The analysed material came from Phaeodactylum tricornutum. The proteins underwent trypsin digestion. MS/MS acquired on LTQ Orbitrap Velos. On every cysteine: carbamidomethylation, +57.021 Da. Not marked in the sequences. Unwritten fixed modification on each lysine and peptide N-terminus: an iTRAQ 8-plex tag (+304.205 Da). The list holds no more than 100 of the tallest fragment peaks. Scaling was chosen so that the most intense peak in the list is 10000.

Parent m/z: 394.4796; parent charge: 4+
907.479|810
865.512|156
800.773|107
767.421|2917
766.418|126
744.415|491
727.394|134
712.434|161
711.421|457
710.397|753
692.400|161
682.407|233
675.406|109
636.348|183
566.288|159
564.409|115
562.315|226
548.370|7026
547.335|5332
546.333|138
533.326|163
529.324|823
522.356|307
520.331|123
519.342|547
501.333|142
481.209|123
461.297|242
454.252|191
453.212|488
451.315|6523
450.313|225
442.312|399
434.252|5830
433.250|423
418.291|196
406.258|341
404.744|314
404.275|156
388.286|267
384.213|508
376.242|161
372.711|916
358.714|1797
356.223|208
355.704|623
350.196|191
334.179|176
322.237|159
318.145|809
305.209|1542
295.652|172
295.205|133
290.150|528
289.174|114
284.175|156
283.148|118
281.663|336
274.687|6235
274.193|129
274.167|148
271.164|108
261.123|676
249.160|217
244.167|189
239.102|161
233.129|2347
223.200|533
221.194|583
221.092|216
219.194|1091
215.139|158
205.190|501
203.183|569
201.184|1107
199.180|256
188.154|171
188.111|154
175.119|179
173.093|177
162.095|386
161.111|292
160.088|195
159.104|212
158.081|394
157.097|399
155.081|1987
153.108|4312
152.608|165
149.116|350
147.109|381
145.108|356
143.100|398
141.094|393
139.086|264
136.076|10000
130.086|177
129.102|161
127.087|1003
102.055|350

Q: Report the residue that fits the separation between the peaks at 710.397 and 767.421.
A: The gap comes to 57.024. The residue that fits is glycine (G), residue mass 57.021.

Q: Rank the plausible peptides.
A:
1) ELYGPYPK (firm, 99%)

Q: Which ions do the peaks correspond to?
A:
102.06,E immonium
127.09,GP-CO internal
136.08,Y immonium
155.08,GP internal
221.09,YG internal
233.13,PY-CO internal
261.12,PY internal
274.69,y2++
305.21,tag ion
318.15,YGP internal
356.22,y3++
404.74,y4++
406.26,a1+
433.25,y5++
434.25,b1+
451.32,y1+
519.34,a2+
529.32,b2-H2O+
547.34,b2+
548.37,y2+
682.41,a3+
710.40,b3+
711.42,y3+
767.42,b4+
865.51,y5+

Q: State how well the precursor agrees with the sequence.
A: From the calculated m/z, 394.4814, an error of -4.6 ppm follows.

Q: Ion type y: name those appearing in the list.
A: y1, y2, y3, y4 and y5.